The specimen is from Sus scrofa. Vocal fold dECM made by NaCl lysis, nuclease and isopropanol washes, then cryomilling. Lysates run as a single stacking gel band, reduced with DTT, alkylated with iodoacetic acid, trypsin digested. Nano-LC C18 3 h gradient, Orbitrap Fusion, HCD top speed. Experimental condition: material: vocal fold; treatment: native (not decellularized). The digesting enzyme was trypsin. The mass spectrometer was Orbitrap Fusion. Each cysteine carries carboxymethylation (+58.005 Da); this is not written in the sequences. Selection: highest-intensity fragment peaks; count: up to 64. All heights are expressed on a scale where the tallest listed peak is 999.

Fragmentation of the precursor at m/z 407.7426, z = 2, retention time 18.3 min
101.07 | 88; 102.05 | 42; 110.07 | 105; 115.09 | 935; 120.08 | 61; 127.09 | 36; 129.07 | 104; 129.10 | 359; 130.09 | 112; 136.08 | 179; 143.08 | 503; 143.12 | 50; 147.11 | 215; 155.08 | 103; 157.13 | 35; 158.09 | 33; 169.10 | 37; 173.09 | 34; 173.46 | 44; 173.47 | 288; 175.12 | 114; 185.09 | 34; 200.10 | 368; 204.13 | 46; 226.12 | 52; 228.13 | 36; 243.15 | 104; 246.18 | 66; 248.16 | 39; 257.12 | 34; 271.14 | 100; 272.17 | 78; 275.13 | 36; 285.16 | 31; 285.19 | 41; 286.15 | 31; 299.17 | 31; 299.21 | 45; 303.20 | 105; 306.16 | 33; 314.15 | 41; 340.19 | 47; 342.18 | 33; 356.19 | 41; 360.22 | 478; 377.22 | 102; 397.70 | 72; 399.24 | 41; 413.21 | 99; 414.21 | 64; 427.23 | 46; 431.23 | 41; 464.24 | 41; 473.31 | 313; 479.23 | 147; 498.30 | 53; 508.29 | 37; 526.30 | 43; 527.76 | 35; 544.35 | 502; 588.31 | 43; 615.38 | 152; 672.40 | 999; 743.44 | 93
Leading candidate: AAGAAIGGVK (confidence 99%)
Mods: none; Calculated monoisotopic mass: 813.4709 Da; Error: -0.3 ppm; Explained intensity: 69%; Backbone bonds with an ion: 9 of 9; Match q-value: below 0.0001; Residues whose order the peaks leave open: none
Labelled peaks: 147.11 is y1; 246.18 is y2; 303.20 is y3; 360.22 is y4; 473.31 is y5; 544.35 is y6; 615.38 is y7; 672.40 is y8; 743.44 is y9; 143.08 is b2; 200.10 is b3; 271.14 is b4; 342.18 is b5; 129.10 is y1-H2O; 130.09 is y1-NH3; 285.19 is y3-H2O; 115.09 is a2; 243.15 is a4; 101.07 is int. AG-CO; 129.07 is int. AG; 228.13 is int. IGG; 299.17 is int. AIGG